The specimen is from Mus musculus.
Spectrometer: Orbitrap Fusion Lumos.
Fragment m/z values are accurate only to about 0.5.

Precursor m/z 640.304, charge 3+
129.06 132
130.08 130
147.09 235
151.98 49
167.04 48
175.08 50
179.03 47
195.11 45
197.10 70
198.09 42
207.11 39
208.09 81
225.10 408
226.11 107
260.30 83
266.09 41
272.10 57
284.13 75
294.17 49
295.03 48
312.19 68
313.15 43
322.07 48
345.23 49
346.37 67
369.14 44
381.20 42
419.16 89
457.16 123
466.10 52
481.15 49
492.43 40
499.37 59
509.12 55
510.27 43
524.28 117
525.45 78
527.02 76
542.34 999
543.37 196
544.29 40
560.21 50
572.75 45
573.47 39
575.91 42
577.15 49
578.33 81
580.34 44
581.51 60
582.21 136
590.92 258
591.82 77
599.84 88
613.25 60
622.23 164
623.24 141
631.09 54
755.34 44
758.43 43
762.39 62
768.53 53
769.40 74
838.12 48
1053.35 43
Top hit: SHSSQNSQQS(+79.97)PKPSVIK
ID confidence: medium
Other candidates: SHSS(+79.97)QNSQQSPKPSVIK - very low; SHSSQNS(+79.97)QQSPKPSVIK - very low
From protein: Protein piccolo (Pclo, Q9QYX7)
Protein positions: 4765-4781
Organism: Mus musculus
Measured neutral mass: 1917.890 Da
Explained peaks (top candidate): 147.09 [y1]; 260.30 [y2]; 543.37 [y5]; 768.53 [y7]; 225.10 [b2]; 312.19 [b3]; 129.06 [y1-H2O]; 590.92 [y11-H3PO4^2]; 207.11 [b2-H2O]; 208.09 [b2-NH3]; 294.17 [b3-H2O]; 381.20 [b4-H2O]; 1053.35 [b10-H3PO4]; 575.91 [b11-H3PO4^2]; 838.12 [b16-H3PO4^2]; 197.10 [a2]; 284.13 [a3]; 613.25 [a6]; 544.29 [y5+i]